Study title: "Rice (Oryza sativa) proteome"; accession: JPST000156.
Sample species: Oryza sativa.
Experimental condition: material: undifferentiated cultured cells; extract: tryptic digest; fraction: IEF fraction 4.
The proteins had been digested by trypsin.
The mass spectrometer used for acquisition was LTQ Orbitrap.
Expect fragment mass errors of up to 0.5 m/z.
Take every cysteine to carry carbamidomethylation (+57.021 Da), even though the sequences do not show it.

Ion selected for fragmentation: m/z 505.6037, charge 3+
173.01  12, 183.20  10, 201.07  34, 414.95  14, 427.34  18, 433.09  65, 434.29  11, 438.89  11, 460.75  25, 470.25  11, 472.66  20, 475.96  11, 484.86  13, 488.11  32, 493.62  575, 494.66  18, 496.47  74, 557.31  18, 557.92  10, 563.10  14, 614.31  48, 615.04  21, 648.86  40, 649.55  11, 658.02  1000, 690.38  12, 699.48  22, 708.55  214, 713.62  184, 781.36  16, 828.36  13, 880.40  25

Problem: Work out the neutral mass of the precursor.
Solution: That works out to 1513.789 Da: (m/z − 1.00728) × 3.

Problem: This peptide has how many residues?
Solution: The peptide is 13 residues long.

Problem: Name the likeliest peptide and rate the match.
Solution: VTSNERPSQDIIR
Certainty: firm, 99%
Runners-up: none

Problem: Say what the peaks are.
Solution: 201.07: b(2); 648.86: y(11)-H2O++; 658.02: y(11)++; 699.48: y(12)-H2O++; 708.55: y(12)++

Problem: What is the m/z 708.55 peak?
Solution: The peak at m/z 708.55 is the ion y(12)++, which here means the last 12 residues (TSNERPSQDIIR), charge 2+.

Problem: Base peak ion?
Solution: Peak at m/z 658.02, assigned y(11)++: the last 11 residues (SNERPSQDIIR), charge 2+.

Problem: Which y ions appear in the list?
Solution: y11 and y12.

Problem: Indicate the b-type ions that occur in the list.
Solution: b2.